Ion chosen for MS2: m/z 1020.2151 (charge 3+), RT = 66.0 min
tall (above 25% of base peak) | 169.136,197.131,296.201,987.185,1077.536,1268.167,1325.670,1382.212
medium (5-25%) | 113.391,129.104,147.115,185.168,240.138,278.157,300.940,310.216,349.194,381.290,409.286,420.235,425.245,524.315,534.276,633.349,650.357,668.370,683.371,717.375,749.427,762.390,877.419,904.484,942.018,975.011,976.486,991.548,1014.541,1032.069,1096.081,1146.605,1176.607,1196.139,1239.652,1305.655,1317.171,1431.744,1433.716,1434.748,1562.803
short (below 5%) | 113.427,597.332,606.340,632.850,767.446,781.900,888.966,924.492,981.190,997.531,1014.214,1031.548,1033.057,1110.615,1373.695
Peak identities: 197.131 [b2], 296.201 [b3], 169.136 [a2], 1325.670 [y25^2], 1382.212 [y26^2], 987.185 [y28^3], 1077.536 [y10], 1268.167 [y24^2], 310.216 [internal PVI], 524.315 [b5], 1146.605 [y21^2], 409.286 [b4], 877.419 [y8], 1431.744 [y27^2], 425.245 [internal PVID], 1305.655 [y12], 1176.607 [y11], 381.290 [a4], 129.104 [y1-H2O], 976.486 [y9], 762.390 [y7], 534.276 [y5], 278.157 [y2], 1014.541 [precursor-NH3^3], 942.018 [b18^2], 1196.139 [y22^2], 349.194 [y3], 633.349 [y6], 668.370 [b7], 1239.652 [y23^2], 975.011 [y18^2], 650.357 [b7-H2O], 420.235 [y4], 147.115 [y1], 1562.803 [y14], 717.375 [y13^2], 1096.081 [y20^2], 749.427 [b8-H2O], 1317.171 [y25-NH3^2], 991.548 [b19^2], 1014.214 [precursor-H2O^3], 924.492 [y17^2], 888.966 [y16^2], 767.446 [b8], 997.531 [b10], 1031.548 [y19^2], 1110.615 [b11], 781.900 [y14^2], 1033.057 [b20-H2O^2], 1373.695 [y26-NH3^2]
Candidates:
#1 VPVIDGSVTELTATLEKEVTVDEVNAAMK - high
Precursor mass error: +14.5 ppm; Cleavages seen: 27 of 28; Measured neutral mass: 3057.623 Da; Order not shown by the fragments: T14-L15

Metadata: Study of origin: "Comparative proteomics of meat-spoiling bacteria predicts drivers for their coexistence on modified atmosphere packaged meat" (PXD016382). Recorded for this sample: material: bacterial cells; medium: meat simulation medium; time: exponential growth phase. The protease here was trypsin. Mass spectrometer Q Exactive HF-X, fragmentation HCD.